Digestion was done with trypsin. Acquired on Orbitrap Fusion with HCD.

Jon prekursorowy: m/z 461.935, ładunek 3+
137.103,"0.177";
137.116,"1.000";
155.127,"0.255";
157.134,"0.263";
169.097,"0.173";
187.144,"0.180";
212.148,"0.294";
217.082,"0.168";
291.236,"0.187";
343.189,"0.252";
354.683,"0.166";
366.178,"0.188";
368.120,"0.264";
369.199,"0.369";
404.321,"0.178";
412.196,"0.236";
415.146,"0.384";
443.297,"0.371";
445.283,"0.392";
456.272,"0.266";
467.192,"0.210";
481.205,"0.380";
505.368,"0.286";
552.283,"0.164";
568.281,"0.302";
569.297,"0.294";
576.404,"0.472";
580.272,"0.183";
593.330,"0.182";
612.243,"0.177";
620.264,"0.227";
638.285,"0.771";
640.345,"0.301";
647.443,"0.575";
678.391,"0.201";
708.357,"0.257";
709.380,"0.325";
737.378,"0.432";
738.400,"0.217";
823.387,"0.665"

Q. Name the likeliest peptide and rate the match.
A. K[Label:13C(6)15N(2)]SPDSDVAATLK[Label:13C(6)15N(2)]K[Label:13C(6)15N(2)]
Probability correct: 0.99

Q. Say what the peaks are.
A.
- y1-H2O+, 137.12
- y1+, 155.13
- y2+, 291.24
- y3+, 404.32
- internal PDSD, 415.15
- y4+, 505.37
- y5+, 576.40
- b6+, 638.29
- y6+, 647.44